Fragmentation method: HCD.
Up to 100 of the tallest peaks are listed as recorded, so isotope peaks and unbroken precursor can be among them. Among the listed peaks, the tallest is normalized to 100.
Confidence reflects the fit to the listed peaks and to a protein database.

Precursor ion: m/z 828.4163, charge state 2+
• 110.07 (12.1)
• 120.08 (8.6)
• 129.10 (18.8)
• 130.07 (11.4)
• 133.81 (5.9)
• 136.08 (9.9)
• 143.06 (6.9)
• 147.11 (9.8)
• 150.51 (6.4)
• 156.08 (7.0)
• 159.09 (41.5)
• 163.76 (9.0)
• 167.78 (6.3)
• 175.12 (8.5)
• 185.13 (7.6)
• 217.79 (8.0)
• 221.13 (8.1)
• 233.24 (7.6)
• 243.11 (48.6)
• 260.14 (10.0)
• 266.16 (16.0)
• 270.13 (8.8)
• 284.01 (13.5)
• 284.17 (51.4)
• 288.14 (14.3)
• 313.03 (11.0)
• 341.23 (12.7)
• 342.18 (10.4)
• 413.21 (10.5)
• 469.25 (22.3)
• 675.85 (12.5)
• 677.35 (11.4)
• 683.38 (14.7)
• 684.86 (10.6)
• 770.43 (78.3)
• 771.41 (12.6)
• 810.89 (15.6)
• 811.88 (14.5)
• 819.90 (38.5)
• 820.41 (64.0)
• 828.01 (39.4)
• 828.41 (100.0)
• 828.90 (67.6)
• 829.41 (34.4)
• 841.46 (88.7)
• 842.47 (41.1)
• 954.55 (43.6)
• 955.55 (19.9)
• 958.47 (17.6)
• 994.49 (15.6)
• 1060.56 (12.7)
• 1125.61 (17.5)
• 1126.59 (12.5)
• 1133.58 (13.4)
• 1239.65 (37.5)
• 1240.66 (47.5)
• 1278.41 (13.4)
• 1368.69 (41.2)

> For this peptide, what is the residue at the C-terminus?
K (lysine).

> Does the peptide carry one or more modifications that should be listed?
No, none.

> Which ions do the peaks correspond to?
841.46 (y(8)), 770.43 (y(7)), 820.41 (p-NH3 2+ 13C), 284.17 (y(2)), 1240.66 (y(12) 13C), 954.55 (y(9)), 159.09 (imm W), 1368.69 (y(13)), 842.47 (y(8) 13C), 819.90 (p-NH3 2+), 1239.65 (y(12)), 469.25 (y(4)), 955.55 (y(9) 13C), 129.10 (y(1)-H2O), 1125.61 (y(11)), 266.16 (y(2)-H2O), 683.38 (y(6)), 288.14 (b(2)), 675.85 (y(13)-H2O 2+), 110.07 (imm H), 684.86 (y(13) 2+), 260.14 (a(2)), 147.11 (y(1)), 270.13 (b(2)-H2O), 185.13 (LA internal)

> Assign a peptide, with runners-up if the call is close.
WTENGNLASTLGQHK, 0.99

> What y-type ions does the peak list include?
y1, y2, y4, y6, y7, y8, y9, y11, y12 and y13.

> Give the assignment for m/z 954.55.
The ion y(9) accounts for m/z 954.55: the last 9 residues (LASTLGQHK), charge 1+.